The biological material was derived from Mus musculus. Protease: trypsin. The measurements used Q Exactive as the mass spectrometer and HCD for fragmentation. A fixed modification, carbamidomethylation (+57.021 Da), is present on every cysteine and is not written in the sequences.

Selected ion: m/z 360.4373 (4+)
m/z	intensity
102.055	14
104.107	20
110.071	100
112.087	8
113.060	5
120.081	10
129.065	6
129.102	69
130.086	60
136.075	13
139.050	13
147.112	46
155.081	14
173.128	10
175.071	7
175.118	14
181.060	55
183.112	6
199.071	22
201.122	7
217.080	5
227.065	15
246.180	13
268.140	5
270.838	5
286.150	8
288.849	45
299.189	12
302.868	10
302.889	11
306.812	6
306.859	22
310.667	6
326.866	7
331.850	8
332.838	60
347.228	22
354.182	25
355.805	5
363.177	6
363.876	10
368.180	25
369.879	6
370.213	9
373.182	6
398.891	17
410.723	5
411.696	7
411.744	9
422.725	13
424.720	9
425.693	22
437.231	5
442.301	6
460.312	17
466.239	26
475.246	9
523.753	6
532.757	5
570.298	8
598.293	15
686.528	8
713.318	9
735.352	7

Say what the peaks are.
a1 at 102.055 | imm(H) at 110.071 | imm(R-NH3) at 112.087 | y1-H2O at 129.102 | y1-NH3 at 130.086 | y1 at 147.112 | a2 at 217.080 | b2-H2O at 227.065 | y2 at 246.180 | y5(2+) at 299.189 | y9(3+) at 326.866 | y3 at 347.228 | int. PGAH at 363.177 | y10(3+) at 369.879 | int. SQ[Deamidated]R at 373.182 | y11(3+) at 398.891 | y8(2+) at 411.744 | y12(3+) at 437.231 | y4-H2O at 442.301 | y4 at 460.312

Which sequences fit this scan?
EDSQ[Deamidated]RPGAHLTVK
Probability: 0.90

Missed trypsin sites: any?
Missed cleavages: none.

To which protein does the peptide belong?
Heterogeneous nuclear ribonucleoprotein A1 (Hnrnpa1, P49312), residues 93 to 105.

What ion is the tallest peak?
m/z 110.071 is imm(H): the immonium ion of histidine.